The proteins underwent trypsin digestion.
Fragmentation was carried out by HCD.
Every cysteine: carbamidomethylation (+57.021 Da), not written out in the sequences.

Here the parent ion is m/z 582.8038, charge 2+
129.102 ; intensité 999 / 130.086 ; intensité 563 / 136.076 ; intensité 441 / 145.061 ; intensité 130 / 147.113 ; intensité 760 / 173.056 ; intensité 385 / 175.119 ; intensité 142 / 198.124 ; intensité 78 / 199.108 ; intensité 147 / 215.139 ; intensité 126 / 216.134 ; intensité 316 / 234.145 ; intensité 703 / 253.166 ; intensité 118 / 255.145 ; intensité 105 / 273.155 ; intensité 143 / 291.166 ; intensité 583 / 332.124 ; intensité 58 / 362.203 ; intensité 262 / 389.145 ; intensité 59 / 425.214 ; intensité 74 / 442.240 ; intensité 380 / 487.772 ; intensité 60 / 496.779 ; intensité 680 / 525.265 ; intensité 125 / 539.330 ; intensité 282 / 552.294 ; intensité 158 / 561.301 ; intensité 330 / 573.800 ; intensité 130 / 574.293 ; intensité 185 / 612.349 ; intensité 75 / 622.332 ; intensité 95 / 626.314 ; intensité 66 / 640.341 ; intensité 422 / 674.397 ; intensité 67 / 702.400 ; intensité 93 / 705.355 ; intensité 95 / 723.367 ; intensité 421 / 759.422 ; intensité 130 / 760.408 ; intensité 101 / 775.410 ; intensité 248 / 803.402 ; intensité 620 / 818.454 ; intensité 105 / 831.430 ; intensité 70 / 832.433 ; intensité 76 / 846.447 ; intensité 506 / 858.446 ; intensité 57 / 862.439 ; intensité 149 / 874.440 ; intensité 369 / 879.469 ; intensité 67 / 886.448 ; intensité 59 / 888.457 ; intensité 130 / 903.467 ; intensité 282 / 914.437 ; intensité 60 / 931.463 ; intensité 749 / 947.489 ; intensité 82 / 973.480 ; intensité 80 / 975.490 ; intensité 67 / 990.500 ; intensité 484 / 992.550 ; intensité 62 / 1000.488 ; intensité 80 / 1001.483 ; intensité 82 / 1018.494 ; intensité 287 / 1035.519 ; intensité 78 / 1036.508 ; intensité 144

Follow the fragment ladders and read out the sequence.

The precursor has m/z 582.8038 and charge 2+, which gives a neutral mass of 1163.593 Da.

With water plus a proton (19.018) as the starting point, the y ladder from the C-terminus reads:
y1 147.113: +128.095 = K
y2 234.145: +87.032 = S
y3 291.166: +57.021 = G
y4 362.203: +71.037 = A
y5 525.265: +163.062 = Y
y6 626.314: +101.049 = T
y7 723.367: +97.053 = P
y8 879.469: +156.102 = R
y9 992.550: +113.081 = L/I
Remainder from the last y ion to MH+: 172.05 = a mass that would fit D + G

b series, reading in from the N-terminus, initial value a proton (1.007):
b? 173.056: +172.049 = a mass that would fit D + G
b? 442.240: +269.184 = a mass that would fit L/I + R
b? 640.341: +198.101 = a mass that would fit P + T
b? 803.402: +163.061 = Y
b? 874.440: +71.038 = A
b? 931.463: +57.023 = G
b? 1018.494: +87.031 = S
The gap from the last b ion to the whole peptide (MH+, less water) is 128.10, which corresponds to K

What the steps support is [172.049]LRPTYAGSK; they leave the rest open. Mass does not tell L from I, so L stands for either.

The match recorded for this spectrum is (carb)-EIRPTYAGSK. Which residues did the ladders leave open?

172.049: (carb)-E, 172.048 by calculation
Calculated mass 1163.593 Da; observed 1163.593 Da.

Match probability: 99%
Assignments: y1-H2O (129.102), y1-NH3 (130.086), imm(Y) (136.076), a1 (145.061), y1 (147.113), b1 (173.056), int(PT) (199.108), y2-H2O (216.134), y2 (234.145), y3-H2O (273.155), y3 (291.166), y4 (362.203), b3-NH3 (425.214), b3 (442.240), y9-H2O^2 (487.772), y9^2 (496.779), y5 (525.265), precursor-H2O^2 (573.800), precursor-NH3^2 (574.293), a5 (612.349), b5-H2O (622.332), y6 (626.314), b5 (640.341), y7-H2O (705.355), y7 (723.367), a6 (775.410), b6 (803.402), a7 (846.447), y8-NH3 (862.439), b7 (874.440), y8 (879.469), a8 (903.467), b8-NH3 (914.437), b8 (931.463), a9 (990.500), y9 (992.550), b9-H2O (1000.488), b9-H2O isotope (1001.483), b9 (1018.494)